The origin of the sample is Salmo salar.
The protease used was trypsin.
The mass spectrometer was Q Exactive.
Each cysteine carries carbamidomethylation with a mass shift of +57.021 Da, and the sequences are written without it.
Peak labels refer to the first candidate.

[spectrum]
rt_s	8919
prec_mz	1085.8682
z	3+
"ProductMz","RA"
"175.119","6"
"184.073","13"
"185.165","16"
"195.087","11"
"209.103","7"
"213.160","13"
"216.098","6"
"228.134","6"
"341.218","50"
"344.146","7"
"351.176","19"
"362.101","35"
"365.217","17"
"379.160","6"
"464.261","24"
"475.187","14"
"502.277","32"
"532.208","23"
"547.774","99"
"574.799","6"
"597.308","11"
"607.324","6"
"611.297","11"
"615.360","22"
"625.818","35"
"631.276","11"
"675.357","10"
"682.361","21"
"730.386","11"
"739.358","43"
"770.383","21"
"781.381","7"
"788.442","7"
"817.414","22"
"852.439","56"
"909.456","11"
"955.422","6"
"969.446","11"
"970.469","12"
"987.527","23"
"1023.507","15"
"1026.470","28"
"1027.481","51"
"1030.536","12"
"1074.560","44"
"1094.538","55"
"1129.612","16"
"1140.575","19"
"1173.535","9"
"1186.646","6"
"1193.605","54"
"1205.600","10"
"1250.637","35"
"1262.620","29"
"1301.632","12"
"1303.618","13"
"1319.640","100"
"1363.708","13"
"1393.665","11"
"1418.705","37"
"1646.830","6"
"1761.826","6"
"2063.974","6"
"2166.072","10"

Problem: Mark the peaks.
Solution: y3 +AFK (365.217), y4 +H (502.277), y5 +L (615.360), y6 +D (730.386), y7 +S (817.414), y9 +GL (987.527), y10 +S (1074.560), y11 +M (1205.600), y12 +G (1262.620), y13 +G (1319.640), y14 +V (1418.705), y16 +DL (1646.830), y17 +D (1761.826), b2 +HG (195.087), b4 +GV (351.176), b5 +I (464.261), b6 +M[Oxidation] (611.297), b8 +GA (739.358), b9 +I (852.439), b10 +G (909.456), b11 +N (1023.507), b12 +A (1094.538), b12++ (547.774), b13 +V (1193.605), b13++ (597.308), b14 +G (1250.637), b14++ (625.818), b15 +L (1363.708), b15++ (682.361), y13-H2O (1301.632), b8-CH4SO (675.357), b9-CH4SO (788.442), b12-CH4SO (1030.536), b13-CH4SO (1129.612), internal VI-CO (185.165), internal HA (209.103), internal VI (213.160), internal AVG (228.134), internal AVGL (341.218), internal DDL (344.146), internal MDD (362.101), internal LMDD (475.187)

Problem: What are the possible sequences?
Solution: HGGVIM[Oxidation]GAIGNAVGLMDDLVGGMSGLSDLHAFK - confident, 99%